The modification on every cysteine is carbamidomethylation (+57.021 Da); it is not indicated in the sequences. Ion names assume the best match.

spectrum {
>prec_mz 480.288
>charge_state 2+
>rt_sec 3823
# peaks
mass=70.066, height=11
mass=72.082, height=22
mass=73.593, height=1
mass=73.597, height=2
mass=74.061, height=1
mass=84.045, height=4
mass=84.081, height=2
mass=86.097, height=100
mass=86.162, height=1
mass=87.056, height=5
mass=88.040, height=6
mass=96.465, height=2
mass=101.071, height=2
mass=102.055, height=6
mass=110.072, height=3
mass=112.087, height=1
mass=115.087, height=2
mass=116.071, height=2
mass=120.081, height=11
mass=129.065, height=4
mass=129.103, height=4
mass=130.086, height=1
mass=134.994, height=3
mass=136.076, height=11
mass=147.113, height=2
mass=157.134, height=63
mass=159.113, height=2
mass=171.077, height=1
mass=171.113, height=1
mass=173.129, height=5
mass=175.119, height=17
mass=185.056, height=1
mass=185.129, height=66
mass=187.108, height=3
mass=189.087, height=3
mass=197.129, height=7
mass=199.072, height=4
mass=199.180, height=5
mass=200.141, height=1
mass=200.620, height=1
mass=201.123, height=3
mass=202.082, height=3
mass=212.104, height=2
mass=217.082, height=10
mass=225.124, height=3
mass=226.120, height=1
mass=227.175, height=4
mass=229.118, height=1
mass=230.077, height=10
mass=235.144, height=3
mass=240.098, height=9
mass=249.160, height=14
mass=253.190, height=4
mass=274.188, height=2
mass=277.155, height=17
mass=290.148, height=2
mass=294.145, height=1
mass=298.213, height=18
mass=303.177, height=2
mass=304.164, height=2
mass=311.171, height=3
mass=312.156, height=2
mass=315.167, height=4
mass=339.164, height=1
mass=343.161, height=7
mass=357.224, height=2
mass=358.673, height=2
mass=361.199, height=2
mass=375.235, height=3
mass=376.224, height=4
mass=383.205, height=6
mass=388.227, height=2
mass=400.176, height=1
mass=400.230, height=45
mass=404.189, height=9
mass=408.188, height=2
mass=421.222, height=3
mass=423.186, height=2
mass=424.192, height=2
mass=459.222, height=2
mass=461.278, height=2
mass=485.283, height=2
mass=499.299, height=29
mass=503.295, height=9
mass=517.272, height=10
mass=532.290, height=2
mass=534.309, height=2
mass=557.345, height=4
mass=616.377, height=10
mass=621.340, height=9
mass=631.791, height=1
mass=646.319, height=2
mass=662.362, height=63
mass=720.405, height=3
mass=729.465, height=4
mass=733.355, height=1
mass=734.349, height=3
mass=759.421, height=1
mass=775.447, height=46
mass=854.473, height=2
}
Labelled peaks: 175.12 y1 +R, 303.18 y2 +Q, 400.23 y3 +P, 499.30 y4 +V, 662.36 y5 +Y, 775.45 y6 +L, 388.23 y6++, 185.13 b2 +AL, 298.21 b3 +L, 461.28 b4 +Y, 383.21 y3-NH3, 157.13 a2, 197.13 int. VP, 199.18 int. LL-CO, 226.12 int. PQ, 227.18 int. LL, 249.16 int. LY-CO, 277.16 int. LY, 376.22 int. LYV, 70.07 imm(P), 72.08 imm(V), 84.05 imm(Q-NH3), 86.10 imm(L/I), 101.07 imm(Q), 112.09 imm(R-NH3), 136.08 imm(Y)
Call: ALLYVPQR - 0.99
Modified residues: none
Intensity explained: 69%
Bonds covered: 6 of 7
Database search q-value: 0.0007
Protein's organism: Pristionchus pacificus
Order not fixed by the main ion series: A1-L2

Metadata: The study's record names Caenorhabditis briggsae and Pristionchus pacificus. Proteolysis was carried out with trypsin. The measurements used Q Exactive Plus as the mass spectrometer and HCD for fragmentation.